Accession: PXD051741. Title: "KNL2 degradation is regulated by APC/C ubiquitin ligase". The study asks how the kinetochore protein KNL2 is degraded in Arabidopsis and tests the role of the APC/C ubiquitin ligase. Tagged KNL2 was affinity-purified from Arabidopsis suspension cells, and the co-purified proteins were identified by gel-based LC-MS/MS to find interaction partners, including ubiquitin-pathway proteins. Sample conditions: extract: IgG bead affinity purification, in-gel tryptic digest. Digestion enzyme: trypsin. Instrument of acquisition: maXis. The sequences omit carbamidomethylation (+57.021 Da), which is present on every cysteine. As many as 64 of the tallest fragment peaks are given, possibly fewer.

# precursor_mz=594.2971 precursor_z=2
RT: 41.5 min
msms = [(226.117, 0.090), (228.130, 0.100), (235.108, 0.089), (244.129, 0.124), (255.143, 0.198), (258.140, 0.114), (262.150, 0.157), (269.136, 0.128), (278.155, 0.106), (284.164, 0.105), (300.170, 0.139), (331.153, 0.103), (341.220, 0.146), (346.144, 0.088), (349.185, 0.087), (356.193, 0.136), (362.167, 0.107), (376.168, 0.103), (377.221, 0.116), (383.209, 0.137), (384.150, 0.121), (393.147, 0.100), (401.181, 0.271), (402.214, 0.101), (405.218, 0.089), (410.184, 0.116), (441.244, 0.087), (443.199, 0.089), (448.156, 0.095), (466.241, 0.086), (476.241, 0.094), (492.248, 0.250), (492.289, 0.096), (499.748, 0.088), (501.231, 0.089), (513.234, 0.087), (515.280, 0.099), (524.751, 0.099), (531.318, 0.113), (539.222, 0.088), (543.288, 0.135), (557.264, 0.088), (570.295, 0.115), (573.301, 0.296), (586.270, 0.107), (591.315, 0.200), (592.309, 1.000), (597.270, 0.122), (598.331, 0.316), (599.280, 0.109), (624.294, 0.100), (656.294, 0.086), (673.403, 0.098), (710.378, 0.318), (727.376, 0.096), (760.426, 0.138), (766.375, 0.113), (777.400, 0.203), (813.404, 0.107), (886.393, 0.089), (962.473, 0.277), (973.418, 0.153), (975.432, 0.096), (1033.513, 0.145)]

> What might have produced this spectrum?
GPAGQWVDVMK (prob. 99%)

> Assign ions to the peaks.
| m/z | ion |
|---|---|
| 226.117 | b3 |
| 278.155 | y2 |
| 346.144 | internal DVM |
| 377.221 | y3 |
| 401.181 | internal WVD |
| 492.248 | y4 |
| 557.264 | y10-NH3++ |
| 573.301 | y5-H2O |
| 591.315 | y5 |
| 597.270 | b6 |
| 777.400 | y6 |
| 962.473 | y8 |
| 1033.513 | y9 |

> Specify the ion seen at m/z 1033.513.
The signal at m/z 1033.513 is annotated y9: the last 9 residues (AGQWVDVMK), charge 1+.